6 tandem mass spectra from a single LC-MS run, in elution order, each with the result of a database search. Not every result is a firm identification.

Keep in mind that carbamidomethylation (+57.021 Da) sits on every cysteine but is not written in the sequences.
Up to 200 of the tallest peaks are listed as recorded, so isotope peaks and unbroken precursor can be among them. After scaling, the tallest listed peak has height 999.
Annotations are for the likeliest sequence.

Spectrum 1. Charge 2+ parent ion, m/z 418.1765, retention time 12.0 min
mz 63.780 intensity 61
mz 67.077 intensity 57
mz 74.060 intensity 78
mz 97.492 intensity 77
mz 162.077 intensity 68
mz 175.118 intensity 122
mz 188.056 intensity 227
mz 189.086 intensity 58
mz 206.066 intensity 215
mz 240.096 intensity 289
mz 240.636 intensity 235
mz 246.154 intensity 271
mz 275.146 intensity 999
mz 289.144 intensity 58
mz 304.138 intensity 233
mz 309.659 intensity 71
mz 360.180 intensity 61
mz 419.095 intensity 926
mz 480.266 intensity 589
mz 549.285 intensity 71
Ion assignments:
- y1, 175.118
- y2, 246.154
- y4, 480.266
- y4²⁺, 240.636
- b2, 189.086
- y5-H3PO4, 549.285
- y5-H3PO4²⁺, 275.146
- a1, 74.060
Match: TSS[Phospho]PHAR
Posterior probability: 99%
Modified residues: phosphorylation on S3; Formula: C30H51N12O14P; Intensity explained: 51%; Protein's organism: Macaca mulatta

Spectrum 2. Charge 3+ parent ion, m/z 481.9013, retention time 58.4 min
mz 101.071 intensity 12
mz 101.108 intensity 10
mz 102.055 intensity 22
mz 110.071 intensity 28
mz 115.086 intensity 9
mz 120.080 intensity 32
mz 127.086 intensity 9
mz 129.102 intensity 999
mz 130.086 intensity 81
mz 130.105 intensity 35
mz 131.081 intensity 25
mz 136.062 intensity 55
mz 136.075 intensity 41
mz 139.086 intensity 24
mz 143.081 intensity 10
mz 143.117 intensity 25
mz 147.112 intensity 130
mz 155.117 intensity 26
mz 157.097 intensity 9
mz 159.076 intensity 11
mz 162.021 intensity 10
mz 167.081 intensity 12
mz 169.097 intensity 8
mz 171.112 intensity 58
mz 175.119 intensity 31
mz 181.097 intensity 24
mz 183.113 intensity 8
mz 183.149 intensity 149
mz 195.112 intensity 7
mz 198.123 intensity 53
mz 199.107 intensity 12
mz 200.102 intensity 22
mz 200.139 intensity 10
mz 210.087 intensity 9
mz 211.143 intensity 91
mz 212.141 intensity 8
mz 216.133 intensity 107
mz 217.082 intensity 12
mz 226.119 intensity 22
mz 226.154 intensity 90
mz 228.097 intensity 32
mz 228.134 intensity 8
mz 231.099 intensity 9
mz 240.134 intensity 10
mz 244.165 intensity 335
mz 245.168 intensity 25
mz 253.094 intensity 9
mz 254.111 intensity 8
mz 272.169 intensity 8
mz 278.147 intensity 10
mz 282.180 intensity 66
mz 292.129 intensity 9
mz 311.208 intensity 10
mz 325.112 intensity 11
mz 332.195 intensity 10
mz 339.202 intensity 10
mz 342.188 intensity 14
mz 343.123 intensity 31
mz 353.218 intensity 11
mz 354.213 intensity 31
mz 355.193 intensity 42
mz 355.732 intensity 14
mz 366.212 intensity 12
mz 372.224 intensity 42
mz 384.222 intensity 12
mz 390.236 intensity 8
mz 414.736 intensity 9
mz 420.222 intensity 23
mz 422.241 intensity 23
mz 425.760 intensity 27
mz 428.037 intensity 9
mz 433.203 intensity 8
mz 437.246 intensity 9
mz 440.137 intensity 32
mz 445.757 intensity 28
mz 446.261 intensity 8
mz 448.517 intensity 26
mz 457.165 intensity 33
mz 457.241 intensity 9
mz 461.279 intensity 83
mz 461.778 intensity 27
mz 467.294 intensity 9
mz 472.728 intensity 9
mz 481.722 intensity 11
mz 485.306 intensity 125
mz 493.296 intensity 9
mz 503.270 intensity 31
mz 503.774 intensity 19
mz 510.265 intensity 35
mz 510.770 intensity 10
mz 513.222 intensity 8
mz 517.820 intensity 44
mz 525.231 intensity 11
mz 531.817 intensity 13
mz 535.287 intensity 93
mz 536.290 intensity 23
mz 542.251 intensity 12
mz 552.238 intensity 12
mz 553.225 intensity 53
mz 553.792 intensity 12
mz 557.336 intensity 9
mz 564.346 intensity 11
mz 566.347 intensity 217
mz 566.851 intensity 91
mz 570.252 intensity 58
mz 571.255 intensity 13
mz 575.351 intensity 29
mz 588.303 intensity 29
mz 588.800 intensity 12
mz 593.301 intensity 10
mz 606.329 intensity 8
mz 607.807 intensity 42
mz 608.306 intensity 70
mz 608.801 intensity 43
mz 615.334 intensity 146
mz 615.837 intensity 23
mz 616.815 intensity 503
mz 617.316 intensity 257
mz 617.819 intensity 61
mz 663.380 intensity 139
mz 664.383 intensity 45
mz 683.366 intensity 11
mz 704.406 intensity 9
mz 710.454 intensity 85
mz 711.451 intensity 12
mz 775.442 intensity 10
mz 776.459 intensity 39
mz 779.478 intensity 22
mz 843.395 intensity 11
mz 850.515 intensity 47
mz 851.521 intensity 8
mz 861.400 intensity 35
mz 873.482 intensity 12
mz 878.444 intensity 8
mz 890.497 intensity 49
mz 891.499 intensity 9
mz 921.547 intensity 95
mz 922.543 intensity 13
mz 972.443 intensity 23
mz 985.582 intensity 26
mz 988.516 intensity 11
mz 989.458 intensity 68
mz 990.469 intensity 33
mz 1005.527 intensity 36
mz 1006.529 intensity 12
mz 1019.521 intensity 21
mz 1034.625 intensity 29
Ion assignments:
- y1, 147.112
- y2, 244.165
- y3, 372.224
- y4, 535.287
- y5, 663.380
- y5²⁺, 332.195
- y6, 776.459
- y7, 890.497
- y7²⁺, 445.757
- y8, 1005.527
- y8²⁺, 503.270
- y9²⁺, 553.792
- b2, 171.112
- y1-H2O, 129.102
- y1-NH3, 130.086
- y2-H2O, 226.154
- y3-H2O, 354.213
- y3-NH3, 355.193
- y7-NH3, 873.482
- y7-NH3²⁺, 437.246
- y8-NH3, 988.516
- y10-H3PO4²⁺, 588.303
- y11-H3PO4²⁺, 616.815
- b3-H3PO4, 240.134
- b6-H3PO4, 570.252
- a2, 143.117
- int KYQ, 420.222
- immonium Q, 101.071
- immonium K, 101.108
- immonium Y, 136.075
- y1-H2O 13C, 130.105
- y2 13C, 245.168
- y7²⁺ 13C, 446.261
- y8²⁺ 13C, 503.774
- y4 13C, 536.290
- b6-H3PO4 13C, 571.255
- y10-H3PO4²⁺ 13C, 588.800
- y11-H3PO4²⁺ 13C, 617.316
- y11-H3PO4²⁺ 13C2, 617.819
- y5 13C, 664.383
- y7 13C, 891.499
- y8 13C, 1006.529
Match: IGS[Phospho]TDNIKYQPK
Posterior probability: 98%
Modified residues: phosphorylation on S3; Formula: C60H99N16O23P; Intensity explained: 53%

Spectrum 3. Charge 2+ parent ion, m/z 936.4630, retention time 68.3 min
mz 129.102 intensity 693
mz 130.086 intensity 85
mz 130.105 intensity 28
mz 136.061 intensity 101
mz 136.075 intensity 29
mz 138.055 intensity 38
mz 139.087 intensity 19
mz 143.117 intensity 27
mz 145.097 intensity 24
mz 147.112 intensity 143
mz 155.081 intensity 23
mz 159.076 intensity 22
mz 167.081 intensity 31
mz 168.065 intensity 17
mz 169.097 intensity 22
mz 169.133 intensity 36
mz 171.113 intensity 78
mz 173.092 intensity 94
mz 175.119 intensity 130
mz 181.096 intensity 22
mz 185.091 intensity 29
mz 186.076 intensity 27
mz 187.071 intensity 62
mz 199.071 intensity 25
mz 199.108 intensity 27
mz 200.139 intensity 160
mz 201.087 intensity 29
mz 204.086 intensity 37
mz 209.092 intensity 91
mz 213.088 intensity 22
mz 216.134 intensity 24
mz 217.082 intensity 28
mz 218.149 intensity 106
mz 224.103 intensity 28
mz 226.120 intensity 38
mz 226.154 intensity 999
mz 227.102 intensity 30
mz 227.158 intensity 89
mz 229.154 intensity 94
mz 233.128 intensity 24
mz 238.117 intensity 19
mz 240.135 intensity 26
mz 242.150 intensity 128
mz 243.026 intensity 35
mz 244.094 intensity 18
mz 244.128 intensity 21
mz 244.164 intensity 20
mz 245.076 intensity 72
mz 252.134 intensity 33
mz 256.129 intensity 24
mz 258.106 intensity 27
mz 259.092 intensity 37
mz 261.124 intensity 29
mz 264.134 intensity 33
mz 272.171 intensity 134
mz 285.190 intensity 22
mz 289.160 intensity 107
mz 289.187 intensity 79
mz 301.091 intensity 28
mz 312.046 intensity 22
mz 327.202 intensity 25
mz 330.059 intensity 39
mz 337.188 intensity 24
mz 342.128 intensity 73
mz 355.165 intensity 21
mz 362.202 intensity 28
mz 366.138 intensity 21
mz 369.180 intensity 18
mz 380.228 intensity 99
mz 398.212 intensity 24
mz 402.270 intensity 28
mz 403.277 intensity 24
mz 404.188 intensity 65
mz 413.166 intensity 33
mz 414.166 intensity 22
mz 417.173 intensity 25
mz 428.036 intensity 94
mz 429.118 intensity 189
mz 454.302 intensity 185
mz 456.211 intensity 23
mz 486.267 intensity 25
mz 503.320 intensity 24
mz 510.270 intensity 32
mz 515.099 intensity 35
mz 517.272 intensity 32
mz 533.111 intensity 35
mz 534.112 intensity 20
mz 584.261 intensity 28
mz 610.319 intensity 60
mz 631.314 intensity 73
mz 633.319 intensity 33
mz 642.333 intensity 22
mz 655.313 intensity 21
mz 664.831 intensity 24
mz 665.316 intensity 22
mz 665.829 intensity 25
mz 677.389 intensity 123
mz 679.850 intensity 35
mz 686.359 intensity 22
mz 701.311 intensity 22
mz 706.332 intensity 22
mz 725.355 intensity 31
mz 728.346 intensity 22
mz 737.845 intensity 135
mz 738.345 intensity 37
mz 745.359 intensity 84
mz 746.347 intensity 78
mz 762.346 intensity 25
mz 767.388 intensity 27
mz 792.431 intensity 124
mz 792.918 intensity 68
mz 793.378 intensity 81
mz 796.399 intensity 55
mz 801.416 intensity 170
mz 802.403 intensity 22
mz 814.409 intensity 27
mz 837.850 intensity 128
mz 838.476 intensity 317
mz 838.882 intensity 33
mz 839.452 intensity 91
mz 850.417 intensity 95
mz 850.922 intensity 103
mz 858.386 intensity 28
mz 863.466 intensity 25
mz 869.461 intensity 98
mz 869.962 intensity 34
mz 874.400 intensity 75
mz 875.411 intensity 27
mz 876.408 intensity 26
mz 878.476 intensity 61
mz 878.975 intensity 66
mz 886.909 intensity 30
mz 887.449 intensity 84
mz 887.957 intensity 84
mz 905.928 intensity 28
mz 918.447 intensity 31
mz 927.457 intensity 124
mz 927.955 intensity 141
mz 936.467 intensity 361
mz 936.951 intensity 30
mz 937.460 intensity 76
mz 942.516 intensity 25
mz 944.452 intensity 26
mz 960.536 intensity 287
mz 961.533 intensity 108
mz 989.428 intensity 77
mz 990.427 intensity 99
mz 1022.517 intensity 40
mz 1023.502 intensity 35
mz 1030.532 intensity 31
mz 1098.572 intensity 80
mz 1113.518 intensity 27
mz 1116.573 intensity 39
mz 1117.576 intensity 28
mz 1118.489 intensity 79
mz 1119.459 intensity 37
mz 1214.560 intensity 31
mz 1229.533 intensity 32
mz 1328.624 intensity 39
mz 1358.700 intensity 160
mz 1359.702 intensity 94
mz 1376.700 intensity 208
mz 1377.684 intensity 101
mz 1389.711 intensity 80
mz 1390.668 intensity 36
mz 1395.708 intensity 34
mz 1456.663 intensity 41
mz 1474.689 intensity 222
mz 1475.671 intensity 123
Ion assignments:
- y1, 147.112
- y2, 218.149
- y3, 289.187
- y4, 402.270
- y5, 503.320
- y7, 677.389
- y10, 960.536
- y12, 1214.560
- y14, 1474.689
- y14²⁺, 737.845
- y16²⁺, 850.417
- b2, 173.092
- y1-H2O, 129.102
- y1-NH3, 130.086
- y2-H2O, 200.139
- y10-H2O, 942.516
- y12-H3PO4, 1116.573
- y14-H3PO4, 1376.700
- y14-H2O, 1456.663
- y15-NH3²⁺, 793.378
- y16-H3PO4²⁺, 801.416
- b2-H2O, 155.081
- b3-H2O, 252.134
- b4-H2O, 380.228
- b8-H3PO4, 814.409
- a2, 145.097
- a3, 242.150
- precursor-H2O²⁺, 927.457
- int TPK, 327.202
- int PKPY, 486.267
- immonium Y, 136.075
- y1-H2O 13C, 130.105
- y14²⁺ 13C, 738.345
- y16²⁺ 13C, 850.922
- precursor-H2O²⁺ 13C, 927.955
- y10 13C, 961.533
- y12-H3PO4 13C, 1117.576
Match: ATPKPYSS[Phospho]PSVSSTLAAK
Posterior probability: 60%
Other contenders: ATPKPYS[Phospho]SPSVSSTLAAK [40%]
Same sequence; the site is what is uncertain.

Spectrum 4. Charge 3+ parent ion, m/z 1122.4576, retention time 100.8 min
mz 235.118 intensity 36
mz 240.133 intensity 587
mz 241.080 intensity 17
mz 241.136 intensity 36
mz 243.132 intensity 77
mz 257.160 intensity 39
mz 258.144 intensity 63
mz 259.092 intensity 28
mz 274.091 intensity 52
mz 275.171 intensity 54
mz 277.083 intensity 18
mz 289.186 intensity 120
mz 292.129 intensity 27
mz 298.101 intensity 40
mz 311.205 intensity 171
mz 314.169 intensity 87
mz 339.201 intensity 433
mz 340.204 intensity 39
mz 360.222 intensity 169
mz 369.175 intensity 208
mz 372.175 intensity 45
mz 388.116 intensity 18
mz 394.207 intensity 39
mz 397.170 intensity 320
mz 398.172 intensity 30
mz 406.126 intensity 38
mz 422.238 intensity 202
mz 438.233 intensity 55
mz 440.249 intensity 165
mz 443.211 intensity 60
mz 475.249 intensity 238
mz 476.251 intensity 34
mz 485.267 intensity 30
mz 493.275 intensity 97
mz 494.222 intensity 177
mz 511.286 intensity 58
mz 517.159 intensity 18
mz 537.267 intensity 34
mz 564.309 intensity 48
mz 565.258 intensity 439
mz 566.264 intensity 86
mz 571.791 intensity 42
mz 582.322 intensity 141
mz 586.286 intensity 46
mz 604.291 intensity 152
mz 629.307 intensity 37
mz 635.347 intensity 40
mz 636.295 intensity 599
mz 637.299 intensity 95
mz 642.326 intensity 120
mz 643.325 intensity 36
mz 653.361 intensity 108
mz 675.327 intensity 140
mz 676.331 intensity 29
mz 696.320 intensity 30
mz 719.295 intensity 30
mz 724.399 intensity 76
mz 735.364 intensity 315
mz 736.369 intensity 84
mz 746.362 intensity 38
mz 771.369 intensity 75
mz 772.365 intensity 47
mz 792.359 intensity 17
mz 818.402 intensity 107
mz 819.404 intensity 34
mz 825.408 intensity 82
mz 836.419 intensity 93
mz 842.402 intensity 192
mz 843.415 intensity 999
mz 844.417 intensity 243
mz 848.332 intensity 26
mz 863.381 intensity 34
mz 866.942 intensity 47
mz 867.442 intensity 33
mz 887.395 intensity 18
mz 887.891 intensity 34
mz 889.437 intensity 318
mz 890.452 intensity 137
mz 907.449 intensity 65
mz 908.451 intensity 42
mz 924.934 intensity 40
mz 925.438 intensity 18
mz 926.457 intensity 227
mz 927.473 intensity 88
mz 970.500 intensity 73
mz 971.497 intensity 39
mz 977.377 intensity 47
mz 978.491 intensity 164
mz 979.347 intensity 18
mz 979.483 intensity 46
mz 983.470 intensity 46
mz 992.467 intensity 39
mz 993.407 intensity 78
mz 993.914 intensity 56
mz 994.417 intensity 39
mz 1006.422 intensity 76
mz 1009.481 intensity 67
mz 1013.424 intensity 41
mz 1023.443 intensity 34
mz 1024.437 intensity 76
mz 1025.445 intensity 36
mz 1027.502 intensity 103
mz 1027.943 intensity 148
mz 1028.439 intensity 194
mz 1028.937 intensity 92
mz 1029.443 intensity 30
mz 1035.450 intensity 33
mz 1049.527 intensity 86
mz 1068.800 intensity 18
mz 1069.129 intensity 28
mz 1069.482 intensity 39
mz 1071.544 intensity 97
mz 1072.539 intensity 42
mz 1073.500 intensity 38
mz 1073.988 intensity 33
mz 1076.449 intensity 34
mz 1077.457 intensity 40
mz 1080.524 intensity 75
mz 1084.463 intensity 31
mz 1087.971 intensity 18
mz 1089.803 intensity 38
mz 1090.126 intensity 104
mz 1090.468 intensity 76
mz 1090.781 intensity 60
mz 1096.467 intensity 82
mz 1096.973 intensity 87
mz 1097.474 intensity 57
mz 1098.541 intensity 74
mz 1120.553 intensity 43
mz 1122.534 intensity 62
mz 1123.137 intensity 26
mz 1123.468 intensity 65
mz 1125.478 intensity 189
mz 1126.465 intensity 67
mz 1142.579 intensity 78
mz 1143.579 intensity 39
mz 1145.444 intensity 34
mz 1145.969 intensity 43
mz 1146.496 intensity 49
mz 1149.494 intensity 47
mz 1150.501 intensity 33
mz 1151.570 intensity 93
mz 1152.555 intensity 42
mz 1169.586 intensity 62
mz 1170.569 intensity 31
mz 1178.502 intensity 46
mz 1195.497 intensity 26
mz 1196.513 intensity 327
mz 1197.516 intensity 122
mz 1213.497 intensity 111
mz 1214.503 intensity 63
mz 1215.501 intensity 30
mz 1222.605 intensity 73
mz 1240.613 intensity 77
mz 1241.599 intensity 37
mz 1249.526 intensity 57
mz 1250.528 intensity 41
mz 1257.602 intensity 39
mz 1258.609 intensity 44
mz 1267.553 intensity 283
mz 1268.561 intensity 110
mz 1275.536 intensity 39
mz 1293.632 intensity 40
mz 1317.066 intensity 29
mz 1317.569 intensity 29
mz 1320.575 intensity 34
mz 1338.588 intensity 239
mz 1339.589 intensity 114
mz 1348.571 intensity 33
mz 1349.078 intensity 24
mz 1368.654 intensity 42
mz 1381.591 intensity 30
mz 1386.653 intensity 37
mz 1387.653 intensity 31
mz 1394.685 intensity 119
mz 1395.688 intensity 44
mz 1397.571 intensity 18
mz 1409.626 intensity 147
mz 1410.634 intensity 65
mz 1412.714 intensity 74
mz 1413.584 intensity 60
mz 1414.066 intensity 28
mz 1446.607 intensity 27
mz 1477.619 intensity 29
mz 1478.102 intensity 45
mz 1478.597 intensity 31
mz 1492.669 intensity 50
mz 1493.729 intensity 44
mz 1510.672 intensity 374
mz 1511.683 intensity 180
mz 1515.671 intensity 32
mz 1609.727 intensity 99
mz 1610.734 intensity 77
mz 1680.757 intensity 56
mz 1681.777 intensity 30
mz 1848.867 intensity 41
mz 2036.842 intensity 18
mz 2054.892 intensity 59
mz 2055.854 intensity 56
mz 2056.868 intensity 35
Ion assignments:
- y2, 275.171
- y3, 438.233
- y5, 642.326
- y6, 771.369
- y7, 842.402
- y8, 970.500
- y9, 1071.544
- y10, 1142.579
- y10²⁺, 571.791
- y11, 1257.602
- y11²⁺, 629.307
- y12, 1386.653
- y13, 1515.671
- y15²⁺, 887.395
- y19²⁺, 1145.444
- y23²⁺, 1397.571
- b3, 314.169
- b4, 443.211
- b6, 719.295
- b7, 848.332
- b8, 977.377
- b9, 1076.449
- b10, 1213.497
- y2-H2O, 257.160
- y2-NH3, 258.144
- y12-H2O, 1368.654
- y18-H3PO4, 2054.892
- y18-H3PO4²⁺, 1027.943
- y19-H3PO4²⁺, 1096.467
- y23-H3PO4²⁺, 1348.571
- y25-H3PO4²⁺, 1477.619
- b10-H2O, 1195.497
- precursor-H3PO4³⁺, 1089.803
- y5 13C, 643.325
- y15²⁺ 13C, 887.891
- y8 13C, 971.497
- y18-H3PO4²⁺ 13C, 1028.439
- y18-H3PO4²⁺ 13C2, 1028.937
- y18-H3PO4²⁺ 13C3, 1029.443
- y9 13C, 1072.539
- b9 13C, 1077.457
- y19-H3PO4²⁺ 13C, 1096.973
- y19-H3PO4²⁺ 13C2, 1097.474
- y10 13C, 1143.579
- b10 13C, 1214.503
- b10 13C2, 1215.501
- y11 13C, 1258.609
- y23-H3PO4²⁺ 13C, 1349.078
- y12 13C, 1387.653
Match: AELEEM[Oxidation]EEVHPS[Phospho]DEEEEDATKAEGFYQK
Posterior probability: 90%
Modified residues: oxidation on M6 and phosphorylation on S12; Formula: C138H206N33O61PS; Intensity explained: 16%

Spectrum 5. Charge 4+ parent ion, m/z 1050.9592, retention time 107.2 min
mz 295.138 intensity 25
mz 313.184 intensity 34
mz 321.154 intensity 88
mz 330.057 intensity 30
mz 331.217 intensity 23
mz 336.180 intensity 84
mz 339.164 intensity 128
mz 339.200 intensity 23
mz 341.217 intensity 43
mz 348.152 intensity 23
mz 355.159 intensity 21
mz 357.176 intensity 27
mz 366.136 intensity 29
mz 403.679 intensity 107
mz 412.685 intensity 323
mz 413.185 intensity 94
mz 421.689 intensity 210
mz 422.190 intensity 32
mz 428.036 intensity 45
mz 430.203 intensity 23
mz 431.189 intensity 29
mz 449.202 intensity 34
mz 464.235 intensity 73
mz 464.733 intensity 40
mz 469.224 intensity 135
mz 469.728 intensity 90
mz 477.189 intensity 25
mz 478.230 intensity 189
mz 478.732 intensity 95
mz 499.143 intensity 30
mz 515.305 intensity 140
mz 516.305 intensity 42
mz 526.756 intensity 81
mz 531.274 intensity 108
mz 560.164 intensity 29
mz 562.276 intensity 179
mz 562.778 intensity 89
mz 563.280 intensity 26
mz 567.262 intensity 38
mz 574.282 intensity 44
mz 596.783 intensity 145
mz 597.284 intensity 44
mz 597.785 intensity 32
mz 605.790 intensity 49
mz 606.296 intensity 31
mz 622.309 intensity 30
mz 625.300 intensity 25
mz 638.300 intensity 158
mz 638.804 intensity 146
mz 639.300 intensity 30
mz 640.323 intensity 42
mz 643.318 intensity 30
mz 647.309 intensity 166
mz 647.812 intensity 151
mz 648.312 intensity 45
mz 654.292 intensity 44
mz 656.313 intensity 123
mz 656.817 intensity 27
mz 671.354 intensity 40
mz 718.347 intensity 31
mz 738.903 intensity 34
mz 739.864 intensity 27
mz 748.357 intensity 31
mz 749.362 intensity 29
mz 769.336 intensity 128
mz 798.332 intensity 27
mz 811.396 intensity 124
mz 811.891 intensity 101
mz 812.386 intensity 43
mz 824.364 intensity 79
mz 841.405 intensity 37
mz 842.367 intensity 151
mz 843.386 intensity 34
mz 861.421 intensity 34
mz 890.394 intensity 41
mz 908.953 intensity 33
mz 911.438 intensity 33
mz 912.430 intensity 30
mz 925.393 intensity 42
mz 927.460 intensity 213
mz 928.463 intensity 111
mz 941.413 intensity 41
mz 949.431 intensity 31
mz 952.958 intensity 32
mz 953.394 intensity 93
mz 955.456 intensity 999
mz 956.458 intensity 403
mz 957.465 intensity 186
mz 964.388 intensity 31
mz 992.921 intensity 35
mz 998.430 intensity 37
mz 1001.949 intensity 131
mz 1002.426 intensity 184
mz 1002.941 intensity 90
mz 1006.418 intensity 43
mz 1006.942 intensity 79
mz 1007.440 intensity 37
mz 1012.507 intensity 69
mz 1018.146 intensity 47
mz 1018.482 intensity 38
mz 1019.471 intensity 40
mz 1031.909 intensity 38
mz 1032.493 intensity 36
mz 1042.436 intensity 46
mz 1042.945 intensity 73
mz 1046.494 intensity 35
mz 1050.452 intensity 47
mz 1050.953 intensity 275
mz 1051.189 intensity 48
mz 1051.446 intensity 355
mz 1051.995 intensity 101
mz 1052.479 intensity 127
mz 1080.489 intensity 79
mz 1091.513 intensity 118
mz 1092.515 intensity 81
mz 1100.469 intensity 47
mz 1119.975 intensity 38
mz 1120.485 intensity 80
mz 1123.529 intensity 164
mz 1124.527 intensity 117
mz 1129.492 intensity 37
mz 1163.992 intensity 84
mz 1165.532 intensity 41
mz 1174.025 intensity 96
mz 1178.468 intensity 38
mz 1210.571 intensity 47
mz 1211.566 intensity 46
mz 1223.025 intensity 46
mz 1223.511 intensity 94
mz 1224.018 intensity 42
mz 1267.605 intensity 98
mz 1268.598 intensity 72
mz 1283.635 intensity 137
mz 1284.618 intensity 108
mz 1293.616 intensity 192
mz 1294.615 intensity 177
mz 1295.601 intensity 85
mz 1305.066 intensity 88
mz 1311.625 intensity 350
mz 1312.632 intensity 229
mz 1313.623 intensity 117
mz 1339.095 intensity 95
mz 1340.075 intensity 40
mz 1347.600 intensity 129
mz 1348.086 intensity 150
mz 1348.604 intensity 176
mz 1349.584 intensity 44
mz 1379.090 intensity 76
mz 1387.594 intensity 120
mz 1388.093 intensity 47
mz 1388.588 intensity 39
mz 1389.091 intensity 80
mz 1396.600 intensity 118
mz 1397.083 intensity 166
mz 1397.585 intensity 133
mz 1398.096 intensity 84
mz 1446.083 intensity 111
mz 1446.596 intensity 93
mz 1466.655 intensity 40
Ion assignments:
- y2, 331.217
- y4, 515.305
- y6, 769.336
- y31³⁺, 1120.485
- b4, 430.203
- b5, 567.262
- b6, 654.292
- b8, 842.367
- b8²⁺, 421.689
- b9, 955.456
- b9²⁺, 478.230
- b10²⁺, 526.756
- b11²⁺, 562.276
- b12, 1210.571
- b12²⁺, 605.790
- b13, 1311.625
- b13²⁺, 656.313
- b15²⁺, 748.357
- y6-H3PO4, 671.354
- y6-H3PO4²⁺, 336.180
- y8-H2O²⁺, 477.189
- y18-H2O²⁺, 1006.418
- y20-H3PO4²⁺, 1100.469
- y23-H3PO4²⁺, 1223.025
- y26-H3PO4²⁺, 1396.600
- b8-H2O, 824.364
- b8-H2O²⁺, 412.685
- b9-H2O²⁺, 469.224
- b12-H2O²⁺, 596.783
- b13-H2O, 1293.616
- b13-H2O²⁺, 647.309
- a9, 927.460
- a13, 1283.635
- precursor⁴⁺, 1050.953
- int PSY, 348.152
- int PAST, 357.176
- int TPSY, 449.202
- b8-H2O²⁺ 13C, 413.185
- b8²⁺ 13C, 422.190
- b9-H2O²⁺ 13C, 469.728
- b9²⁺ 13C, 478.732
- y4 13C, 516.305
- b11²⁺ 13C, 562.778
- b11²⁺ 13C2, 563.280
- b12-H2O²⁺ 13C, 597.284
- b12-H2O²⁺ 13C2, 597.785
- b12²⁺ 13C, 606.296
- b13-H2O²⁺ 13C, 647.812
- b13-H2O²⁺ 13C2, 648.312
- b13²⁺ 13C, 656.817
- a9 13C, 928.463
- b9 13C, 956.458
- b9 13C2, 957.465
- b12 13C, 1211.566
- b13-H2O 13C, 1294.615
- b13 13C, 1312.632
Match: SRGEHSSTLPASTPSYTSGTS[Phospho]PTSLSSLEEDSDS[Phospho]SPSRR
Posterior probability: 15%
Other contenders: SRGEHSSTLPASTPSYTSGT[Phospho]SPTSLSSLEEDSDS[Phospho]SPSRR [10%]; SRGEHSSTLPASTPSYTSGTSPTS[Phospho]LSSLEEDSDS[Phospho]SPSRR [10%]; SRGEHSSTLPASTPSYTSGTSPTSLS[Phospho]SLEEDSDS[Phospho]SPSRR [10%]
Same sequence; the site is what is uncertain.

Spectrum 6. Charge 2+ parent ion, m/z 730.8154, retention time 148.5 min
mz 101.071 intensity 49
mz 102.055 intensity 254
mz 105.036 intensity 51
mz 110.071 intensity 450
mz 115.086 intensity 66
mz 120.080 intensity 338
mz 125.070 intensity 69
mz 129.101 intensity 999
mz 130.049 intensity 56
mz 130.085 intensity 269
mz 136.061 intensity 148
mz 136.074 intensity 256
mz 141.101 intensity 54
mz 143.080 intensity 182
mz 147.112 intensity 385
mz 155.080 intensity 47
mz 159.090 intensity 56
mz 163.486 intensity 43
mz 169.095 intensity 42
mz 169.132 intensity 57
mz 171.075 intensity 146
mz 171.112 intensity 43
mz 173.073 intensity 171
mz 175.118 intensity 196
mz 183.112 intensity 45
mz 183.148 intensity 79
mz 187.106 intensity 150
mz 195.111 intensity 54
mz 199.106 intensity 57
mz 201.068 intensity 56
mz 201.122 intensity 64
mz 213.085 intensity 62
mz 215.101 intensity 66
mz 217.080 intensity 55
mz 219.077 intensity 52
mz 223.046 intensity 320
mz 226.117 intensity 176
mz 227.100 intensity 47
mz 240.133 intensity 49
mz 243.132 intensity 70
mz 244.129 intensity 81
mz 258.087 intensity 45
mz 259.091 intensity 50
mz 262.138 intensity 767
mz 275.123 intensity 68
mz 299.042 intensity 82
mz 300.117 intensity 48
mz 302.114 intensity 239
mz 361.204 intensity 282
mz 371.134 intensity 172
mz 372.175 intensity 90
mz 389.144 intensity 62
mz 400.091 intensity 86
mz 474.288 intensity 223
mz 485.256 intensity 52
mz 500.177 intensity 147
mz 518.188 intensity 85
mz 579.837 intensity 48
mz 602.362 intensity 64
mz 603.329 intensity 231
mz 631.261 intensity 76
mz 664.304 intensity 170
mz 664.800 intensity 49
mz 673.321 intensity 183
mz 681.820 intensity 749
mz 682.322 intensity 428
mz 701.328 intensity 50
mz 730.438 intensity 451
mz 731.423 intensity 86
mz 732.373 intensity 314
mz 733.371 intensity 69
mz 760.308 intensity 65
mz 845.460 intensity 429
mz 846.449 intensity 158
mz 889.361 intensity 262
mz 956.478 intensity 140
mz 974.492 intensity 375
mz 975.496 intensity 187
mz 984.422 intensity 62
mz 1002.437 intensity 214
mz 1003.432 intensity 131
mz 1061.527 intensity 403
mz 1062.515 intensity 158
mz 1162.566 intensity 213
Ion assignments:
- y1, 147.112
- y2, 262.138
- y3, 361.204
- y4, 474.288
- y5, 603.329
- y7, 845.460
- y8, 974.492
- y9, 1061.527
- y10, 1162.566
- b2, 299.042
- b3, 400.091
- y1-H2O, 129.101
- y1-NH3, 130.085
- y2-H2O, 244.129
- y8-H2O, 956.478
- b2-H3PO4, 201.068
- b3-H3PO4, 302.114
- b4-H3PO4, 389.144
- b5-H3PO4, 518.188
- b6-H3PO4, 631.261
- b7-H3PO4, 760.308
- b8-H3PO4, 889.361
- b9-H3PO4, 1002.437
- precursor-H3PO4²⁺, 681.820
- int VD-CO, 187.106
- int VD, 215.101
- int SE, 217.080
- int EL, 243.132
- int EE, 259.091
- int ELE, 372.175
- int LEEL, 485.256
- immonium E, 102.055
- precursor-H3PO4²⁺ 13C, 682.322
- y8 13C, 975.496
- b9-H3PO4 13C, 1003.432
Match: S[Phospho]MTSELEELVDK
Posterior probability: 99%
Modified residues: phosphorylation on S1; Formula: C57H98N13O27PS; Intensity explained: 59%; Protein's organism: Macaca mulatta

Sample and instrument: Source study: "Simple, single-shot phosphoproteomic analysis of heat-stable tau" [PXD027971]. The study covers Macaca mulatta and Rattus norvegicus. Conditions of this sample: material: dorsolateral prefrontal cortex; time: 25.3 years of age; age group: aged; extract: heat-stable fraction, TiO2 phosphopeptide enrichment. Proteolysis was carried out with trypsin. Spectrometer: Q Exactive.